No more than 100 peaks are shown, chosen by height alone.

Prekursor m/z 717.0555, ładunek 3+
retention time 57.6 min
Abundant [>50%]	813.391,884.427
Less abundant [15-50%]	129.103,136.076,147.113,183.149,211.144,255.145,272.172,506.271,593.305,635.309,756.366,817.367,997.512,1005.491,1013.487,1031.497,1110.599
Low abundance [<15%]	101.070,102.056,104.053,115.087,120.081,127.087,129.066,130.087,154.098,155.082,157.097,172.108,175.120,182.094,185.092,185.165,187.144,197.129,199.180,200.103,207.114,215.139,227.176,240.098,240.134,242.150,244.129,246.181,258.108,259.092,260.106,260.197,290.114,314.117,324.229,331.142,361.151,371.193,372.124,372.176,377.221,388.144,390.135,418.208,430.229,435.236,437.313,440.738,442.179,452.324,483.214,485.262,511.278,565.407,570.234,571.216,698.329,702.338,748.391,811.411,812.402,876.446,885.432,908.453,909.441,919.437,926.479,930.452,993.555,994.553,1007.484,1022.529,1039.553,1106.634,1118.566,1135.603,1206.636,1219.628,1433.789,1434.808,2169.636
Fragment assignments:
  101.07 a1
  102.06 imm E
  104.05 imm M
  129.07 int. AG
  136.08 imm Y
  172.11 a2
  175.12 y1
  182.09 b2-H2O
  183.15 int. PL-CO
  199.18 int. LI-CO
  200.10 b2
  211.14 int. PL
  227.18 int. LI
  240.10 int. QE-H2O
  242.15 int. LAG
  255.15 y2-NH3
  258.11 int. QE
  260.11 int. MQ
  272.17 y2
  314.12 b3-NH3
  324.23 int. PLI
  331.14 b3
  418.21 y3-NH3
  435.24 y3
  437.31 int. PLIL
  442.18 b4-NH3
  452.32 int. KPLI
  506.27 y4
  511.28 b9-H2O++
  570.23 b5-H2O
  571.22 b5-NH3
  593.31 y5
  698.33 b6-H2O
  756.37 y6
  813.39 b7
  884.43 y8
  885.43 y8 13C
  908.45 b8-H2O
  909.44 b8-NH3
  926.48 b8
  997.51 y9
  1022.53 b9-NH3
  1039.55 b9
  1110.60 y10
  1135.60 b10-NH3
  1206.64 y11-NH3
Suggested sequence: QAMQEKPLILLAGYSAYPR - 0.99
Modified residues: none | Molecular formula: C98H157N25O27S | Theoretical neutral mass: 2148.1401 Da | Bond coverage: 13 of 18 | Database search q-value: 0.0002 | Stretches of unproven order: Q1-A2, Q4-P7, A12-G13
Looks chimeric with: KDSVTGNDLTIEQIEEMVK, charge 3, m/z 717.03; its peaks: y1 147.11, b2 244.13, y2 246.18, y3 377.22, b4 430.23, y5 635.31, b7 702.34, y6 748.39, b8 817.37, y7 876.45, b9 930.45, y8 1005.49, b10 1031.50, y10 1219.63

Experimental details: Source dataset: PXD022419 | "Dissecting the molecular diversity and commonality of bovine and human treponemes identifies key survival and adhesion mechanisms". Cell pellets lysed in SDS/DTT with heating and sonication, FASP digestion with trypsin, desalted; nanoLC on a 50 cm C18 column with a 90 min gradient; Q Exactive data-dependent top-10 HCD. Recorded for this sample: organism: Treponema pedis; material: cell pellet. Protease for the digest: trypsin. Analysis was carried out on Q Exactive.